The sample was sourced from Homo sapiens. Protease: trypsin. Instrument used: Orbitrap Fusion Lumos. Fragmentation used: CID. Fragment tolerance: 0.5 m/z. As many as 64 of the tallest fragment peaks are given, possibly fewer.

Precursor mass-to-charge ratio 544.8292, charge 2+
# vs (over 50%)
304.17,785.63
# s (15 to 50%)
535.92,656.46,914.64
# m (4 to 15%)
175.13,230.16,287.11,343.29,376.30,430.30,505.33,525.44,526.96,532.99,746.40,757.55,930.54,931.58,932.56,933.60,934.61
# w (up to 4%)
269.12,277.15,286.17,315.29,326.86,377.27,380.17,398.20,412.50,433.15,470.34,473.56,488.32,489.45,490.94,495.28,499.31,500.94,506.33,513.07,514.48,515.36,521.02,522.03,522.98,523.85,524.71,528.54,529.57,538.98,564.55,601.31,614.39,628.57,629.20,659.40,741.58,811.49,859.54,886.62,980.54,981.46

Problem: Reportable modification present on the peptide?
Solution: Yes, the following: a TMT 6/10/11-plex tag on the N-terminus.

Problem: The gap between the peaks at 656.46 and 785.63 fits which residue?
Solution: The gap is 129.17, which matches glutamate (E), residue mass 129.04.

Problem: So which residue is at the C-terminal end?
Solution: Arginine, symbol R.

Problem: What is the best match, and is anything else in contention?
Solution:
#1 (+229.16)-LSLLEER, 90%

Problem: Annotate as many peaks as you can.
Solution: 175.13 [y(1)], 304.17 [y(2)], 659.40 [y(5)], 746.40 [y(6)], 343.29 [b(1)], 430.30 [b(2)], 656.46 [b(4)], 785.63 [b(5)], 914.64 [b(6)], 286.17 [y(2)-H2O], 287.11 [y(2)-NH3], 525.44 [b(3)-H2O], 315.29 [a(1)], 757.55 [a(5)], 535.92 [parent-H2O(2+)]

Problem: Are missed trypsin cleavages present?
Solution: Missed sites: 0.

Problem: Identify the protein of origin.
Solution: DNA-directed RNA polymerase II subunit RPB11-b2 (POLR2J3, Q9H1A7), residues 97 to 103; the same sequence is also encoded elsewhere (other genes: 3).

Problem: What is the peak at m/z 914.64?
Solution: The peak at m/z 914.64 is assigned to b(6), which represents the first 6 residues (LSLLEE), charge 1+.